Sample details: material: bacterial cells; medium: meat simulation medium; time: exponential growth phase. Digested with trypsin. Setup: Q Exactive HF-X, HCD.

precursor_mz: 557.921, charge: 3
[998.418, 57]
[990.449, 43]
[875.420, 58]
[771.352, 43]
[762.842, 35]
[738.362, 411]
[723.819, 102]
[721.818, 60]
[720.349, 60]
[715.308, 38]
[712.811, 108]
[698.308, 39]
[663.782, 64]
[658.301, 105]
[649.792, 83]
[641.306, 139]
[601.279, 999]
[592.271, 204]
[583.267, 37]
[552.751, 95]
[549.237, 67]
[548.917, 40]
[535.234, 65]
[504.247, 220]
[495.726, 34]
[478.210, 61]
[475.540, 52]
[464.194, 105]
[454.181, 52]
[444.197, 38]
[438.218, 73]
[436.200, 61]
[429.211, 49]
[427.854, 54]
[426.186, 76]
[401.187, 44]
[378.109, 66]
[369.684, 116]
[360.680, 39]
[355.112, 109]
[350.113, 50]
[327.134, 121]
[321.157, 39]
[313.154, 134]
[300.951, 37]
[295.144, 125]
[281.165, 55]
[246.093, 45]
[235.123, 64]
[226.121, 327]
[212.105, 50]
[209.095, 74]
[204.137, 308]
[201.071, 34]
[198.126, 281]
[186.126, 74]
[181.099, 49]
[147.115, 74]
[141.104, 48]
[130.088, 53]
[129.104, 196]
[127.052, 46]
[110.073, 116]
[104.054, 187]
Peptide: GS(-18.01)VMNPNDHPHGGGEGK, 0.85; alternatively anything else, 0.15
Modified residues: dehydration on S2
Elemental formula: C68H102N24O24S
Theoretical neutral mass: 1670.7220 Da
Matched intensity: 75%
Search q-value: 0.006
Order not shown by the fragments: G1-S2, G12-E15
Fragment ions: 104.054 immonium M, 110.073 immonium H, 127.052 b2, 129.104 y1-18, 130.088 y1-17, 147.115 y1, 186.126 y2-18, 198.126 a3, 204.137 y2, 212.105 NP internal, 226.121 b3, 235.123 HP internal, 246.093 MN internal, 321.157 y7(2+), 327.134 PND internal, 360.680 y8-18(2+), 369.684 y8(2+), 429.211 y5-18, 438.218 y9(2+), 454.181 b5-17, 464.194 PNDH internal, 495.726 y10(2+), 504.247 y6, 535.234 PHGGGE internal, 552.751 y11(2+), 592.271 y12-18(2+), 601.279 y12(2+), 641.306 y7, 649.792 y13-17(2+), 658.301 y13(2+), 698.308 PNDHPH internal, 715.308 y14-17(2+), 720.349 y8-18, 723.819 y14(2+), 738.362 y8, 875.420 y9, 990.449 y10